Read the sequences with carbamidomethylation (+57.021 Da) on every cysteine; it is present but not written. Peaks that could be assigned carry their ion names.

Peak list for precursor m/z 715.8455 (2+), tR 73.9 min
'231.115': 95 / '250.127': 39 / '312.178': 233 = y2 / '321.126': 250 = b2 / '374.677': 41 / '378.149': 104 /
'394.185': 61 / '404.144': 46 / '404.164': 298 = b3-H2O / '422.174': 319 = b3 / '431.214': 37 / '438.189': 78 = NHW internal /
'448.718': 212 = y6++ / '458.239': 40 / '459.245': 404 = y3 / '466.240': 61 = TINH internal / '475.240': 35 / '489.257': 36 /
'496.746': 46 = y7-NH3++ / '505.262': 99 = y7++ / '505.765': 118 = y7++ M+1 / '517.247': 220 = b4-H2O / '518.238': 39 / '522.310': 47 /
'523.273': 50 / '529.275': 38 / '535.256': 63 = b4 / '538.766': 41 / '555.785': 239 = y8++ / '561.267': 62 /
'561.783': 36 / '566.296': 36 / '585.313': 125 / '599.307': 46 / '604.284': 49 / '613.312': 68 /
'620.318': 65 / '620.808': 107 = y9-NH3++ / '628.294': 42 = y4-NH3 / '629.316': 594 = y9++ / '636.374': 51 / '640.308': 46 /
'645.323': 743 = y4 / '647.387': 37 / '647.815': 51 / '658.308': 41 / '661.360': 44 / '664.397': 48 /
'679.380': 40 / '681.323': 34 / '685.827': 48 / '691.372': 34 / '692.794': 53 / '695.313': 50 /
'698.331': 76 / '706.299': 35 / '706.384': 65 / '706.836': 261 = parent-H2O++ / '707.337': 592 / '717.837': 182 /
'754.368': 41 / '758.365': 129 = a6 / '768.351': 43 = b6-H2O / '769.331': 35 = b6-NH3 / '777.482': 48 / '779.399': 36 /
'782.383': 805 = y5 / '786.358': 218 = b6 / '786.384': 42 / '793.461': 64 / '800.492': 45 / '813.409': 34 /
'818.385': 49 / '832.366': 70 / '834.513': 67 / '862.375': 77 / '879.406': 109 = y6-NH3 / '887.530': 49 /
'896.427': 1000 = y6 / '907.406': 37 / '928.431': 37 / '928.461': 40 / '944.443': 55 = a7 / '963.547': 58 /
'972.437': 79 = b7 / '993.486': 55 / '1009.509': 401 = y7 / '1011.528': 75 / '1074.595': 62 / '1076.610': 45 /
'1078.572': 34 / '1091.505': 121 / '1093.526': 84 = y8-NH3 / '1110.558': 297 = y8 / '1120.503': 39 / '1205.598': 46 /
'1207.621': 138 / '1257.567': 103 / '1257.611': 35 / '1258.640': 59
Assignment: [Acetyl]-MFTINHWFHR
Estimated confidence: very high
Theoretical neutral mass: 1429.6714 Da; Error: +3.6 ppm; Explained intensity: 64%; Backbone bonds with an ion: 8 of 9; Stretches of unproven order: H9-R10

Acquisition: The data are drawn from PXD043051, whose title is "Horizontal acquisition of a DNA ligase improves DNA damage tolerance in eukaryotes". This one is from Adineta vaga. Sample details: material: whole animal soluble protein extract. The proteins underwent trypsin digestion. MS instrument: timsTOF Pro.